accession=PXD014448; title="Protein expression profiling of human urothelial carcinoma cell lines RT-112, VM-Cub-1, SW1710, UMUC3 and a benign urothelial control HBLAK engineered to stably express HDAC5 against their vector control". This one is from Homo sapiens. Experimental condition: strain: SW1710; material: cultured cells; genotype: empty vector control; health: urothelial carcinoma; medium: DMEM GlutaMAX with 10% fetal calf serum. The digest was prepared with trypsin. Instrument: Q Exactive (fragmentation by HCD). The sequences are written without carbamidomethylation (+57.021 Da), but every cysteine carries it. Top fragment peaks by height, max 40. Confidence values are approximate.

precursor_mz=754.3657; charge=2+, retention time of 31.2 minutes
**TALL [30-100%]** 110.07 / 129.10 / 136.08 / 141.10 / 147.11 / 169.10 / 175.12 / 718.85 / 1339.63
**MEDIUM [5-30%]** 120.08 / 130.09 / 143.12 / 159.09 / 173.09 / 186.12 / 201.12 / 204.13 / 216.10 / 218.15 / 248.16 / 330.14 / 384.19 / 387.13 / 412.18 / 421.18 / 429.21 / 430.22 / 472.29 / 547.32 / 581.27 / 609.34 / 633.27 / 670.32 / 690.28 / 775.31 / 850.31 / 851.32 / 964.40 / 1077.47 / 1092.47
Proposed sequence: APPCEYKDWLTK
Reliability: probable, 90%
Other contenders: n/a
PTMs: only the fixed ones
Monoisotopic mass: 1506.7177 Da
Error: -0.6 ppm
Bonds covered: 5 of 11
Observed mass: 1506.717 Da
Order not shown by the fragments: P3-D8, W9-L10
Peak annotations:
129.10,y1-H2O
130.09,y1-NH3
136.08,Imm-Y
141.10,a2
147.11,y1
159.09,Imm-W
169.10,b2
248.16,y2
387.13,int. PCE
547.32,y4
670.32,y10++
718.85,y11++
1339.63,y10